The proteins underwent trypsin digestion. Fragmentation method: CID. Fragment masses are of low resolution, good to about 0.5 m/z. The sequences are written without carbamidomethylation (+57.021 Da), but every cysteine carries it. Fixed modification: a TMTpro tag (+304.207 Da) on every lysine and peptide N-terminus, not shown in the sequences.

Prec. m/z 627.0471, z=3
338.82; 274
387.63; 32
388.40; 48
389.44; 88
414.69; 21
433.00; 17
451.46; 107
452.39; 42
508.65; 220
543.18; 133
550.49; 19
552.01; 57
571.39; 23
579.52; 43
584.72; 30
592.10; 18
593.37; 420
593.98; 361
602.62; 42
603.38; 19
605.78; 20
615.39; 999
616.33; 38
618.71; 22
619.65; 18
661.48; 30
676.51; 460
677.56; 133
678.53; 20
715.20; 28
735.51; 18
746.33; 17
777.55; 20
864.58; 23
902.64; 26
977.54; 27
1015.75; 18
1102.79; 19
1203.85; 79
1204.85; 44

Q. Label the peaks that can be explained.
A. 451.46 -> y1 +K, 579.52 -> y2 +Q, 676.51 -> y3 +P, 338.82 -> y3++, 777.55 -> y4 +T, 389.44 -> y4++, 864.58 -> y5 +S, 661.48 -> b4, 902.64 -> b6 +LQ, 1015.75 -> b7 +L, 508.65 -> b7++, 1102.79 -> b8 +S, 552.01 -> b8++, 1203.85 -> b9 +T, 602.62 -> b9++, 715.20 -> b11++ +PQ, 543.18 -> b8-H2O++, 593.37 -> b9-H2O++, 452.39 -> y1 isotope, 677.56 -> y3 isotope, 1204.85 -> b9 isotope

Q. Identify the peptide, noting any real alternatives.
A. VAADLQLSTPQK, probability 0.99